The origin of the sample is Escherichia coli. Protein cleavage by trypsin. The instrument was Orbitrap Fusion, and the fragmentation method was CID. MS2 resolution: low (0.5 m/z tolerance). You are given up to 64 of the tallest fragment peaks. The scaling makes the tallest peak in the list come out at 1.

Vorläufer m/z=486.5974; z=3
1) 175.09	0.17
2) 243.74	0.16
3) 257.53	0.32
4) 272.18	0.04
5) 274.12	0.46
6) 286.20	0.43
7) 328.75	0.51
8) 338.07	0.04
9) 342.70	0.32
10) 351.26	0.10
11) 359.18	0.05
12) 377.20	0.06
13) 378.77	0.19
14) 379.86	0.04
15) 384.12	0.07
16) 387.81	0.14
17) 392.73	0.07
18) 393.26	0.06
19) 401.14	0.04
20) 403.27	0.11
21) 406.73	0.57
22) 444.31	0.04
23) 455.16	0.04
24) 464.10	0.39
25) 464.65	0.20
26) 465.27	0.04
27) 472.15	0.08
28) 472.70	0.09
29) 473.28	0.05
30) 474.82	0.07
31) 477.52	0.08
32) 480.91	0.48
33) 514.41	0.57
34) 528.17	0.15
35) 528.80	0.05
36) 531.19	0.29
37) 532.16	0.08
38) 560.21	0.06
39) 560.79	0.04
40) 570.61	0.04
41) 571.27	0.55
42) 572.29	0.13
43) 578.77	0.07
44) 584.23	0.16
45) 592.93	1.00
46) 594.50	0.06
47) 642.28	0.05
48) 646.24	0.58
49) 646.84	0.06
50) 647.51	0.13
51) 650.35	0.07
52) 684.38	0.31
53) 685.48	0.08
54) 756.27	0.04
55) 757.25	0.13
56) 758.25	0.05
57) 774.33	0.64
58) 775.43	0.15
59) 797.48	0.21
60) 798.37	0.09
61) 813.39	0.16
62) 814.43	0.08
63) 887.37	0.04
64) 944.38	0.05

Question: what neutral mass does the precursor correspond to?
1456.770 Da. Working: subtract the proton mass 1.00728 from the m/z, then multiply by 3.

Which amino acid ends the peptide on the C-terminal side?
That is arginine (R).

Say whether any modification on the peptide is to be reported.
Yes, as follows: a TMT 6/10/11-plex tag on the N-terminus.

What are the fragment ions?
175.09 y1, 274.12 y2, 403.27 y3, 531.19 y4, 646.24 y5, 774.33 y6, 387.81 y6 2+, 887.37 y7, 444.31 y7 2+, 944.38 y8, 472.70 y8 2+, 377.20 b1, 257.53 b2 2+, 571.27 b3, 286.20 b3 2+, 684.38 b4, 342.70 b4 2+, 406.73 b5 2+, 464.10 b6 2+, 528.17 b7 2+, 592.93 b8 2+, 642.28 b9 2+, 378.77 y6-H2O 2+, 584.23 b8-NH3 2+ or b8-H2O 2+, 480.91 precursor-H2O 3+, 532.16 y4 iso1, 572.29 b3 iso1, 685.48 b4 iso1, 775.43 y6 iso1

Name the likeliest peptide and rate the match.
(+229.16)-FHGLQDQEVR
Confidence: 99%

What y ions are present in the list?
y1, y2, y3, y4, y5, y6, y7 and y8.

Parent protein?
Lysine--tRNA ligase, heat inducible (lysU, P0A8N6), residues 157 to 166.

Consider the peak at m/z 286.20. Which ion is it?
The ion b3 2+ accounts for m/z 286.20: the first 3 residues (FHG), charge 2+.